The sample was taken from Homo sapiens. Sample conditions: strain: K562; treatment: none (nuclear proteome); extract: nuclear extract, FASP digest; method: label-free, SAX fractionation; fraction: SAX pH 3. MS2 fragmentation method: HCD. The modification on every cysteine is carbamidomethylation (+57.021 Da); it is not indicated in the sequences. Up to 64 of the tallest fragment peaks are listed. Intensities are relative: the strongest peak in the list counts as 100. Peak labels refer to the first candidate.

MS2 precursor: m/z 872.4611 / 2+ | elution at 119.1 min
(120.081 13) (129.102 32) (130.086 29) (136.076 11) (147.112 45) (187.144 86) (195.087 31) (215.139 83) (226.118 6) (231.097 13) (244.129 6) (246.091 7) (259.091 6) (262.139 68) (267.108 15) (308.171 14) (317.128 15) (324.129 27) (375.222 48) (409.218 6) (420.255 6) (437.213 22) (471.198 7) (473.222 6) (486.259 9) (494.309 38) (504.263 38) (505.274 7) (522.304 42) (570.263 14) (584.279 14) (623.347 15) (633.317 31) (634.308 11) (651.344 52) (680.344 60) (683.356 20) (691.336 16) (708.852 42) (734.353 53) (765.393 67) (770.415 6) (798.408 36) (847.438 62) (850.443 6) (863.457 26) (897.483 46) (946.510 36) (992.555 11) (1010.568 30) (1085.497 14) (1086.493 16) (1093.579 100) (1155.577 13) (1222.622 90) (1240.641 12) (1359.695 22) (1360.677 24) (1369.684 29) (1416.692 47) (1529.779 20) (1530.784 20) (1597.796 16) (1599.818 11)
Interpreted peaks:
120.08: imm(F)
129.10: y1-H2O
130.09: y1-NH3
147.11: y1
187.14: a2
195.09: internal-GH
215.14: b2
231.10: internal-TE
244.13: y2-H2O
259.09: internal-EE
262.14: y2
267.11: internal-HE
308.17: internal-LGH
324.13: internal-GHE
375.22: y3
437.21: internal-LGHE
471.20: internal-GHEF
473.22: internal-LTEE
486.26: y4-H2O
494.31: a5
504.26: y4
522.30: b5
623.35: a6
633.32: y5
651.34: b6
680.34: y11²⁺
708.85: y12²⁺
734.35: y6
765.39: y13²⁺
770.42: a7
798.41: b7
847.44: y7
863.46: prec-H2O²⁺
897.48: b8
946.51: y8
992.56: b9-H2O
1010.57: b9
1093.58: y9
1222.62: y10
1240.64: b11
1359.70: y11
1369.68: b12
1416.69: y12
1529.78: y13
1530.78: y13 iso1
1597.80: b14
Best hit: TLLGHEFVLTEELDK - 99%
Mods: none | Calculated monoisotopic mass: 1742.9091 Da | Precursor error: -0.8 ppm | Explained intensity: 88% | Bond coverage: 13 of 14 | Protein match: Cell division cycle protein 27 homolog (CDC27, P30260) | Position in protein: 605-619 | Organism: Homo sapiens | Neutral mass: 1742.908 Da | Order not shown by the fragments: T1-L2